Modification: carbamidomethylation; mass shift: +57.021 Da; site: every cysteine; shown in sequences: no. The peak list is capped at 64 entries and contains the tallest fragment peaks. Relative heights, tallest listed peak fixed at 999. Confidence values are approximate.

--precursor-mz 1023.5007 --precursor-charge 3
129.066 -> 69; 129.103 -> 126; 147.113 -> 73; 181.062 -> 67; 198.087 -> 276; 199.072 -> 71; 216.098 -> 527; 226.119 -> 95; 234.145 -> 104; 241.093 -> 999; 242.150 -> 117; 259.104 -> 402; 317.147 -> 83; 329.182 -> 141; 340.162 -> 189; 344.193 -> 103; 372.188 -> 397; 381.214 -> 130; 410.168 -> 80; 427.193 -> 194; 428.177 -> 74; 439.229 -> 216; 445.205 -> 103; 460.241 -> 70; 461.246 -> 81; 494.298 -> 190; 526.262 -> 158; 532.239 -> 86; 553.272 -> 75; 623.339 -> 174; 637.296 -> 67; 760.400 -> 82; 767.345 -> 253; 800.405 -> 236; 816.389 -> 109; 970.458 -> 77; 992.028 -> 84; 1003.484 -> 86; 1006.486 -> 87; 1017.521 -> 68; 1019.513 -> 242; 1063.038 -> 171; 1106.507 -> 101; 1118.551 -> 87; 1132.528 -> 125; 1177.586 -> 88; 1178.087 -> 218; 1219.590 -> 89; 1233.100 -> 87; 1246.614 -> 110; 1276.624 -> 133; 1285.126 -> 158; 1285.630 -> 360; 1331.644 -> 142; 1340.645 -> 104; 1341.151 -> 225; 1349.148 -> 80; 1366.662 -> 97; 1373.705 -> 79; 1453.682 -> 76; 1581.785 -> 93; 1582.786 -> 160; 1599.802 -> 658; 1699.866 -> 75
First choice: (carb)-SQIQSQTQSPQNVPEKLEENHELFSK
Certainty: 99%
Share of listed intensity explained: 79%
Bonds covered: 17 of 25
Protein: Gamma-adducin (ADD3, Q9UEY8)
Position in protein: 592-617
Measured neutral mass: 3067.480 Da
Stretches of unproven order: S1-Q2, S5-Q6, P10-V13, P14-E15, K16-L17, E19-N20
Fragment matches: b2-18 (241.093), y13 (1599.802), int. QS (216.098), b2 (259.104), b3 (372.188), y22^2 13C (1285.630), int. QS-18 (198.087), y17^2 (1019.513), y13^2 (800.405), y23-17^2 13C (1341.151), y20^2 13C (1178.087), int. PQNV (439.229), int. SPQN (427.193), y4 (494.298), int. PQN (340.162), y5 (623.339), y18^2 (1063.038), y13-17 (1582.786), y22^2 (1285.126), int. IQS (329.182), y22-17^2 (1276.624), y3 (381.214), y1-18 (129.103), y9 (1132.528), int. QI (242.150), b7 (816.389), y23-17^2 (1340.645), y2 (234.145), int. QSQT (445.205), a3 (344.193), int. PQ (226.119), y13-18 (1581.785), y20^2 (1177.586), y21-17^2 (1233.100), y19-17^2 (1118.551), y8 (1003.484), int. SQT (317.147), y6 (760.400), y23^2 (1349.148), y11 (1373.705), y1 (147.113)

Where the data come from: The specimen is from Homo sapiens. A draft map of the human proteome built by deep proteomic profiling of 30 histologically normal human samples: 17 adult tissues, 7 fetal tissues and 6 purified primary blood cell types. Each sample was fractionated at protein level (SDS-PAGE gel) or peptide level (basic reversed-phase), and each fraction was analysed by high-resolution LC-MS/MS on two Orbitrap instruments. Ions fragmented via HCD.